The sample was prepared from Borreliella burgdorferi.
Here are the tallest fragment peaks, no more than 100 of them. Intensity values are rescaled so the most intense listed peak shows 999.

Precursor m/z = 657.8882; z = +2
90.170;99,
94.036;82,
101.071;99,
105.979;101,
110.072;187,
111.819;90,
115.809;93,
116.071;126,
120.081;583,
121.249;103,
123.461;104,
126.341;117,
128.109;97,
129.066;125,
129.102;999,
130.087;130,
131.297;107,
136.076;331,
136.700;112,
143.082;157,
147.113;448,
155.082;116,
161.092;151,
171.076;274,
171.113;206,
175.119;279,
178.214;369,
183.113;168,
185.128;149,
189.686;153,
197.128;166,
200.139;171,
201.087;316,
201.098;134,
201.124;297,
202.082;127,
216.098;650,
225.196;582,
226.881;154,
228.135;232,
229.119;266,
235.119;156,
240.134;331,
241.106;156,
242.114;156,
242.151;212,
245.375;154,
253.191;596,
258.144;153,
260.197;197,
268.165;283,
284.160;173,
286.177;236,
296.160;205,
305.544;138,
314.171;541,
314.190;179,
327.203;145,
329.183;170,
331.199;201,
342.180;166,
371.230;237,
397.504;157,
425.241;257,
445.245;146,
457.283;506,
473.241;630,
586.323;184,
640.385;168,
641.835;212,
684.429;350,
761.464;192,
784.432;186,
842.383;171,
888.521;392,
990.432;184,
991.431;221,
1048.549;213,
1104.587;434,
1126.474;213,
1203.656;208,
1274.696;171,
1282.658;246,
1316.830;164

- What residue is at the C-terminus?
  K (lysine).

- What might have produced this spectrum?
  1. [+42.0106]-GTLIGFPIVDIK (prob. 0.99)

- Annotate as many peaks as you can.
  y1 (147.113), y2 (260.197), y6 (684.429), y8 (888.521), b2 (201.087), b3 (314.171), y1-18 (129.102), y1-17 (130.087), b3-18 (296.160), a3 (286.177), imm(F) (120.081)